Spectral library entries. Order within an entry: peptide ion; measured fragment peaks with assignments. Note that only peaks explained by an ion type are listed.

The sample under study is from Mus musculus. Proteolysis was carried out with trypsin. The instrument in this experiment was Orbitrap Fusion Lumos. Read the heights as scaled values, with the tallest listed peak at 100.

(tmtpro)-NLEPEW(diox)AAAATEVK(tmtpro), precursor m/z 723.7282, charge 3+
[
244.129 ... 6 [int(AAT)]
305.214 ... 12 [intact tag]
419.257 ... 11 [b1]
445.171 ... 34 [int(PEW(diox))]
451.319 ... 47 [y1]
516.208 ... 11 [int(PEW(diox)A)]
532.341 ... 12 [b2]
550.388 ... 20 [y2]
633.389 ... 7 [a3]
661.383 ... 100 [b3]
679.431 ... 7 [y3]
780.478 ... 9 [y4]
887.479 ... 11 [b5]
1105.548 ... 10 [b6]
1176.583 ... 7 [b7]
]
Est. probability: 90%